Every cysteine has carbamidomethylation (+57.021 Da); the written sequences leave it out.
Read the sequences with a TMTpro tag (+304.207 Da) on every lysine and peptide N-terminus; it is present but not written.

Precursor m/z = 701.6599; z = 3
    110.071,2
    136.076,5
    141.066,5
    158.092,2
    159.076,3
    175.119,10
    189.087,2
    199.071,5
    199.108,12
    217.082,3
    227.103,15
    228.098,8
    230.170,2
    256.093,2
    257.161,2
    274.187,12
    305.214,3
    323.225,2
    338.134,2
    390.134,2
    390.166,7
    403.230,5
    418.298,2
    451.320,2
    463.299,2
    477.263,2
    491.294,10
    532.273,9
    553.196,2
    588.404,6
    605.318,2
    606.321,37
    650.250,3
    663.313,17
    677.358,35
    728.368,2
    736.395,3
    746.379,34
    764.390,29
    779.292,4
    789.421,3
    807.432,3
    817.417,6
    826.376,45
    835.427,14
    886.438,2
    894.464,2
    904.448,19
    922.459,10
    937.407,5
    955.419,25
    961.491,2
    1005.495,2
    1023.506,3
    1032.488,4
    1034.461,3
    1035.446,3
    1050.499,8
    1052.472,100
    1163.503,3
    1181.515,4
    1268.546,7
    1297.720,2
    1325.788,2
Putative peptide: WDASASEPEYMEEVR, firm, 99%
Modified residues: only the fixed ones; Chemical formula: C85[13C]7H136N20[15N]2O32S; Theoretical neutral mass: 2101.9587 Da; Backbone bonds with an ion: 14 of 14; Protein match: Mitofusin-2 (Mfn2, Q8R500); Species: Rattus norvegicus; Precursor neutral mass: 2101.958 Da; Order not shown by the fragments: none
Peak annotations: 175.119 (y1), 274.187 (y2), 403.230 (y3), 532.273 (y4), 663.313 (y5), 826.376 (y6), 955.419 (y7), 1052.472 (y8), 1181.515 (y9), 1268.546 (y10), 491.294 (b1), 606.321 (b2), 677.358 (b3), 764.390 (b4), 835.427 (b5), 922.459 (b6), 158.092 (y1-NH3), 257.161 (y2-NH3), 937.407 (y7-H2O), 1034.461 (y8-H2O), 1035.446 (y8-NH3), 1163.503 (y9-H2O), 746.379 (b4-H2O), 817.417 (b5-H2O), 904.448 (b6-H2O), 463.299 (a1), 736.395 (a4), 807.432 (a5), 894.464 (a6), 141.066 (internal AS-H2O), 159.076 (internal AS), 189.087 (internal SE-CO), 199.071 (internal SE-H2O), 199.108 (internal EP-CO), 217.082 (internal SE), 227.103 (internal EP), 390.134 (internal MEE), 390.166 (internal PEY), 553.196 (internal EYME), 650.250 (internal PEYME), 779.292 (internal PEYMEE), 136.076 (immonium Y), 305.214 (whole tag)

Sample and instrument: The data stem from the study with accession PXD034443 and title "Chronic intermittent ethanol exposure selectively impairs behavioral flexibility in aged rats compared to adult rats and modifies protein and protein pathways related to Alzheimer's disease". In terms of species, the sample is from Rattus norvegicus. The sample: material: hippocampus; time: aged (70 weeks old at start); tmt mix: ethanol gavage and water gavage rats; fraction: 10. Protease: trypsin. Data were collected on Q Exactive HF.